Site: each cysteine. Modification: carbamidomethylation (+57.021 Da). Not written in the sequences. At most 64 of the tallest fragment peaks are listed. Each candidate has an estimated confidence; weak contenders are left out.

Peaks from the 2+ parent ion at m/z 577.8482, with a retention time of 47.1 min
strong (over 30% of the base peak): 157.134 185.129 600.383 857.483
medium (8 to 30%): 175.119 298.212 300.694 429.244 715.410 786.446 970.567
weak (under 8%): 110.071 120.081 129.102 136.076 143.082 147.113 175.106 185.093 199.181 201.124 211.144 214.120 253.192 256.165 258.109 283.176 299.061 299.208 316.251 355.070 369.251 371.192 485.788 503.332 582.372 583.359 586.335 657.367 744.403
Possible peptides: {"ALLAADPSLKR": "99%"}
Modifications: none; Formula: C51H91N15O15; Monoisotopic mass: 1153.6819 Da; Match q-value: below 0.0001; Source protein: Uncharacterized protein (LOC101250127, A0A3Q7GZY4)
Annotated peaks:
m/z 175.119: y1
m/z 503.332: y4
m/z 600.383: y5
m/z 300.694: y5²⁺
m/z 715.410: y6
m/z 786.446: y7
m/z 857.483: y8
m/z 429.244: y8²⁺
m/z 970.567: y9
m/z 485.788: y9²⁺
m/z 185.129: b2
m/z 298.212: b3
m/z 369.251: b4
m/z 582.372: y5-H2O
m/z 583.359: y5-NH3
m/z 157.134: a2
m/z 143.082: int AA
m/z 185.093: int PS
m/z 201.124: int SL
m/z 256.165: int LAA
m/z 258.109: int AAD
m/z 371.192: int LAAD

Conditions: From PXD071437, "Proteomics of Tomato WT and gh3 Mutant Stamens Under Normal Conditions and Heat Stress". Organism of origin: Solanum lycopersicum. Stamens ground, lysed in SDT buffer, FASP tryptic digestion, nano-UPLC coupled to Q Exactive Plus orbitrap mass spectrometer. Sample conditions: strain: Micro-Tom; material: stamens from 10 mm floral buds. Digestion was done with trypsin.